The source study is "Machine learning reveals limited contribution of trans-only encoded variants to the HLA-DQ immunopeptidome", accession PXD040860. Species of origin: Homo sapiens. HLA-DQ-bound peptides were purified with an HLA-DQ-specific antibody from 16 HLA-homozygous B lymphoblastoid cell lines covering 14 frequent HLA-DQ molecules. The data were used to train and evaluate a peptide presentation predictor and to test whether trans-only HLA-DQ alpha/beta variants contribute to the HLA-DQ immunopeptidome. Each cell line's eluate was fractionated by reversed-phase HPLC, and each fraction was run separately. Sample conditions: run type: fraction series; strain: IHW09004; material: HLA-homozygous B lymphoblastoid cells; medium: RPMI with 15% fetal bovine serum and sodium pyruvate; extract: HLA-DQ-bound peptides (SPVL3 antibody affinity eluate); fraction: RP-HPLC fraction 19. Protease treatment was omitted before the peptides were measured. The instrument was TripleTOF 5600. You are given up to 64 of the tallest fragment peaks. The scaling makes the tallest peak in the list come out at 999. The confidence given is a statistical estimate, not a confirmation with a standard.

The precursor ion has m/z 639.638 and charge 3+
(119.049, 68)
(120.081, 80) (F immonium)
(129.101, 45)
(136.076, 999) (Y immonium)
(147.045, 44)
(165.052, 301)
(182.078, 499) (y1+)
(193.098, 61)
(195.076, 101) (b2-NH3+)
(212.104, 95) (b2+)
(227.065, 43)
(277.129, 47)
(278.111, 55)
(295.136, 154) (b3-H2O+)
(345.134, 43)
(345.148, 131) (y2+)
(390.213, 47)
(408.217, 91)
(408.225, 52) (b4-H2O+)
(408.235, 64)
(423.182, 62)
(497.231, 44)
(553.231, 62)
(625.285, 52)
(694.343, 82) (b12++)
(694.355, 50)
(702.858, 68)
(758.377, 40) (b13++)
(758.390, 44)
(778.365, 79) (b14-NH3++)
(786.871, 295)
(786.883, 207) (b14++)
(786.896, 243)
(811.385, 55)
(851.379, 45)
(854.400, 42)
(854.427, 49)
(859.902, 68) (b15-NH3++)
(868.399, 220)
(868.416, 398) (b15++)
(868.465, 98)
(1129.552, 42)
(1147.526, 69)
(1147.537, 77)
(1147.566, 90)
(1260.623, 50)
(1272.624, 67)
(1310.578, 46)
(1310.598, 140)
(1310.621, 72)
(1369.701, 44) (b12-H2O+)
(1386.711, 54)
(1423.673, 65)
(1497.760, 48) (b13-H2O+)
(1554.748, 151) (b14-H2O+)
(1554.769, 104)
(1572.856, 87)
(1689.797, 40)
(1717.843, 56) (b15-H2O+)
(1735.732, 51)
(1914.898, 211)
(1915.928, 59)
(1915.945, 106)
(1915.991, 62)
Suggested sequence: NPTIKKNAEFEDQGYY
Conf.: probable
PTMs: none; Source protein: Interleukin-18 receptor 1 (IL18R1, Q13478); Protein positions: 168-183; Organism: Homo sapiens; Residues whose order the peaks leave open: N1-P2, T3-D12